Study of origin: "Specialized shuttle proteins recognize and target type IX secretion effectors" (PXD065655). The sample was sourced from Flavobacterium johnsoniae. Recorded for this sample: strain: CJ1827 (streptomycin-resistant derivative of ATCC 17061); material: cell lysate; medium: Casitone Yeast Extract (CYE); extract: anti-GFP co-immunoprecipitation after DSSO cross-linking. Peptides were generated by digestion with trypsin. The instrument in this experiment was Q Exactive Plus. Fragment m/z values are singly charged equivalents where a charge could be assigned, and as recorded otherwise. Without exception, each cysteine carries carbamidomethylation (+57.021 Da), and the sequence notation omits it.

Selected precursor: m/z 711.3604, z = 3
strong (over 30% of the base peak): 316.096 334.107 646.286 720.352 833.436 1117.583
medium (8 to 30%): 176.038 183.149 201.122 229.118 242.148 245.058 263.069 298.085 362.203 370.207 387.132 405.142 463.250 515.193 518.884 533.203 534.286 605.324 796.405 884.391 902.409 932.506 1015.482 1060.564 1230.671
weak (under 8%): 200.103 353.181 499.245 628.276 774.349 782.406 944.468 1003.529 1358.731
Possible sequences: {"[+27.9949]-M[+15.9949]SAAQLQQIGGAVLDAATTNK": "75%", "M[+15.9949]S[+27.9949]AAQLQQIGGAVLDAATTNK": "15%"}
The doubt is over which residue is modified.
Protein match: Peptidase family M48 (SAMN05444388_115108, A0A1M5V2M0)
Protein positions: 148-168
Observed mass: 2131.059 Da
What each peak is under the best match:
176.038 b1
200.103 AQ internal
201.122 LD-CO internal
229.118 LD internal
242.148 QL internal
245.058 b2-H2O
263.069 b2
316.096 b3-H2O
334.107 b3
362.203 y3
370.207 QLQ internal
387.132 b4-H2O
405.142 b4
463.250 y4
515.193 b5-H2O
533.203 b5
534.286 y5
605.324 y6
628.276 b6-H2O
646.286 b6
720.352 y7
774.349 b7
833.436 y8
884.391 b8-H2O
902.409 b8
932.506 y9
1015.482 b9
1060.564 y11
1117.583 y12
1230.671 y13
1358.731 y14